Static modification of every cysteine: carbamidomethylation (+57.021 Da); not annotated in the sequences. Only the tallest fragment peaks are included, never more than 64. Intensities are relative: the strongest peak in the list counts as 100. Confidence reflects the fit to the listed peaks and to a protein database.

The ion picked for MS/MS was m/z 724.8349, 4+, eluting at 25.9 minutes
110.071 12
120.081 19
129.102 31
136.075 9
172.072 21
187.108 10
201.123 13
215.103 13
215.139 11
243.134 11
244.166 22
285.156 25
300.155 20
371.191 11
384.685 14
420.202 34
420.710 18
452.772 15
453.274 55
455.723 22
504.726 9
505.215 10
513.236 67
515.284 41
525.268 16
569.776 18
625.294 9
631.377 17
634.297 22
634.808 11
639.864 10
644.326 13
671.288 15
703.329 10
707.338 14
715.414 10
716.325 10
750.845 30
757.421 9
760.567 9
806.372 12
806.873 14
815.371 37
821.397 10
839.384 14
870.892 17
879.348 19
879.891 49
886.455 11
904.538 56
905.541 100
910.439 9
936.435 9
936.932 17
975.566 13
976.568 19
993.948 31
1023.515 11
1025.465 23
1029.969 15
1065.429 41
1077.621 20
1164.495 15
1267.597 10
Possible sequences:
- KTAHNSEAADLEESFNEHELEPSSPK (0.99)
Modified residues: none
Molecular formula: C122H186N34O48
Theoretical neutral mass: 2895.3159 Da
Bonds covered: 14 of 25
Stretches of unproven order: K1-E7, F15-E17, P22-S24, P25-K26
Fragment matches:
110.071 12 immonium H
120.081 19 immonium F
129.102 31 y1-H2O
136.075 9 none
172.072 21 none
187.108 10 none
201.123 13 none
215.103 13 none
215.139 11 internal LE-CO
243.134 11 internal LE
244.166 22 y2
285.156 25 none
300.155 20 internal ADL
371.191 11 internal AADL
384.685 14 b7++
420.202 34 b8++
420.710 18 none
452.772 15 none
453.274 55 none
455.723 22 b9++
504.726 9 b10-NH3++
505.215 10 none
513.236 67 b10++
515.284 41 y5
525.268 16 none
569.776 18 b11++
625.294 9 b12-H2O++
631.377 17 none
634.297 22 b12++
634.808 11 none
639.864 10 none
644.326 13 y6
671.288 15 none
703.329 10 none
707.338 14 y12++
715.414 10 none
716.325 10 none
750.845 30 y13++
757.421 9 y7
760.567 9 none
806.372 12 y14-H2O++
806.873 14 b15-H2O++
815.371 37 y14++
821.397 10 b8-H2O
839.384 14 none
870.892 17 y15-H2O++
879.348 19 none
879.891 49 y15++
886.455 11 y8
904.538 56 none
905.541 100 none
910.439 9 b9
936.435 9 y16++
936.932 17 y16++ iso1
975.566 13 none
976.568 19 none
993.948 31 y17++
1023.515 11 y9
1025.465 23 b10
1029.969 15 none
1065.429 41 none
1077.621 20 none
1164.495 15 y21-NH3++
1267.597 10 b12

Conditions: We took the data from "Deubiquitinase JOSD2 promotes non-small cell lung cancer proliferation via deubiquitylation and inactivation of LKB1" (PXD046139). The sample was prepared from Homo sapiens. Conditions of this sample: material: cell lysate affinity pull-down. Cleavage enzyme: trypsin. Mass spectrometer Q Exactive Plus, fragmentation HCD.